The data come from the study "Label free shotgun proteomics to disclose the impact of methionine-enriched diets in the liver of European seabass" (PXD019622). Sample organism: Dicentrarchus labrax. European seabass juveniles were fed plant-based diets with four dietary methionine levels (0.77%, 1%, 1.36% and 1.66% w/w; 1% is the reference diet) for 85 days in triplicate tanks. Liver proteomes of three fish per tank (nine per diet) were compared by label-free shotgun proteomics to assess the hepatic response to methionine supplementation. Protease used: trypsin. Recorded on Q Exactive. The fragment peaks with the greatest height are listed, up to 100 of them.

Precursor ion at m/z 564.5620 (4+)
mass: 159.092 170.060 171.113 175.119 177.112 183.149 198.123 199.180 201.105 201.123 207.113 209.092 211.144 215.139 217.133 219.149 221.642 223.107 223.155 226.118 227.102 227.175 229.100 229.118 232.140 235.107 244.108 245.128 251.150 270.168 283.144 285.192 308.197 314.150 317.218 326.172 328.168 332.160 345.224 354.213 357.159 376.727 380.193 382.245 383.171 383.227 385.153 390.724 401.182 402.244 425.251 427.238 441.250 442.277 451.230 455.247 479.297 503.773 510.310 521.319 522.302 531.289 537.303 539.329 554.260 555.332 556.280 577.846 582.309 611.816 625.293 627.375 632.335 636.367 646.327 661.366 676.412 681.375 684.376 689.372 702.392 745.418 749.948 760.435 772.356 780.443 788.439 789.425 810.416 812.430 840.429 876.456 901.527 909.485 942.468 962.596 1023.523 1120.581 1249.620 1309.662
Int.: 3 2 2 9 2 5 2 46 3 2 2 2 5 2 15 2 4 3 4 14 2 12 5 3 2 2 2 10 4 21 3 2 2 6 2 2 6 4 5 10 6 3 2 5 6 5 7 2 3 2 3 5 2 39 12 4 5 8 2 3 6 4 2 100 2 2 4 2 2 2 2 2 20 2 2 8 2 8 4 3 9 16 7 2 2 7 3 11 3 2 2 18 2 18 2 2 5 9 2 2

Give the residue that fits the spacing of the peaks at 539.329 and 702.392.
Here the gap is 163.063, a match for tyrosine (Y) with its residue mass of 163.063.

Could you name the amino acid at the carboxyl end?
Residue: arginine (R).

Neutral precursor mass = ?
2254.219 Da, obtained as 4 × (m/z − 1.00728).

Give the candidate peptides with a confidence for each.
LIPQKPMVVEPFSSYPPLGR, very high

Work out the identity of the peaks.
171.113 -> internal-LG, 175.119 -> y1, 183.149 -> internal-IP-CO, 198.123 -> internal-PQ-CO, 199.180 -> a2, 201.123 -> internal-VE-CO, 207.113 -> internal-FS-CO, 209.092 -> internal-EP-H2O, 211.144 -> internal-IP, 217.133 -> internal-PF-CO, 221.642 -> y4++, 226.118 -> internal-PQ, 227.102 -> internal-EP, 227.175 -> b2, 229.118 -> internal-VE, 232.140 -> y2, 235.107 -> internal-FS, 245.128 -> internal-PF, 270.168 -> y5++, 308.197 -> internal-PPL, 314.150 -> internal-PFS-H2O, 326.172 -> internal-VEP, 328.168 -> internal-PMV, 332.160 -> internal-PFS, 345.224 -> y3, 354.213 -> internal-PQK, 425.251 -> y4-NH3, 427.238 -> internal-PMVV, 442.277 -> y4, 522.302 -> y5-NH3, 539.329 -> y5, 556.280 -> internal-PMVVE, 582.309 -> internal-PQKPM, 681.375 -> internal-PQKPMV, 702.392 -> y6, 789.425 -> y7, 876.456 -> y8, 1023.523 -> y9, 1120.581 -> y10, 1249.620 -> y11
Further peaks fit a co-eluting peptide: MPIVGLGTWR [z=2] - 229.100 -> b2, 441.250 -> b4, 689.372 -> y6, 788.439 -> y7, 901.527 -> y8